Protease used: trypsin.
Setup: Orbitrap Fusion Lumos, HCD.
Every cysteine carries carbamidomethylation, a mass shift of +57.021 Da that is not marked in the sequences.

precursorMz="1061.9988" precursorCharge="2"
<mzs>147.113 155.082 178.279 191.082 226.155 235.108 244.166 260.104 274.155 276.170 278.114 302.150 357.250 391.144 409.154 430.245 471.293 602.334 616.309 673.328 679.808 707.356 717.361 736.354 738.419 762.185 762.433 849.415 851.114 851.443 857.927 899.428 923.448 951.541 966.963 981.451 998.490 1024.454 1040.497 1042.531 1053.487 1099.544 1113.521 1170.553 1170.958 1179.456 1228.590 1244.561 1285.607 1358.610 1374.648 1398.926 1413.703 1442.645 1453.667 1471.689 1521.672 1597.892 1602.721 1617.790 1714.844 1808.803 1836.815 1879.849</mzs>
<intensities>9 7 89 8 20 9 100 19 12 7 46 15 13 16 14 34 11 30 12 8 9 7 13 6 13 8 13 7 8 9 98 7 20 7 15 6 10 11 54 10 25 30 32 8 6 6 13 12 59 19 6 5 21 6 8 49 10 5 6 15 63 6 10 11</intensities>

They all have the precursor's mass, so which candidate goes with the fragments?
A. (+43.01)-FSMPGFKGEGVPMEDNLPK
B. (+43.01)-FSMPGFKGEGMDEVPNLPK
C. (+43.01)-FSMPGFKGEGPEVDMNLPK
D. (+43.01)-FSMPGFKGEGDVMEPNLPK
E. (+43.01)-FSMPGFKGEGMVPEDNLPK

C, (+43.01)-FSMPGFKGEGPEVDMNLPK.

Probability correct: 0.90
Annotated peaks: 147.113 [y1], 155.082 [internal PG], 191.082 [b1], 226.155 [y2-H2O], 244.166 [y2], 260.104 [b2-H2O], 276.170 [internal FK], 278.114 [b2], 302.150 [internal PGF], 357.250 [y3], 391.144 [b3-H2O], 409.154 [b3], 430.245 [internal PGFK], 471.293 [y4], 602.334 [y5], 616.309 [internal PGFKGE], 707.356 [y13++], 717.361 [y6], 849.415 [y16-NH3++], 857.927 [y16++], 923.448 [y17++], 966.963 [y18++], 1024.454 [b9], 1042.531 [y9], 1053.487 [precursor-NH3++], 1099.544 [y10], 1228.590 [y11], 1285.607 [y12], 1413.703 [y13], 1521.672 [b14], 1617.790 [y15], 1714.844 [y16], 1879.849 [b17]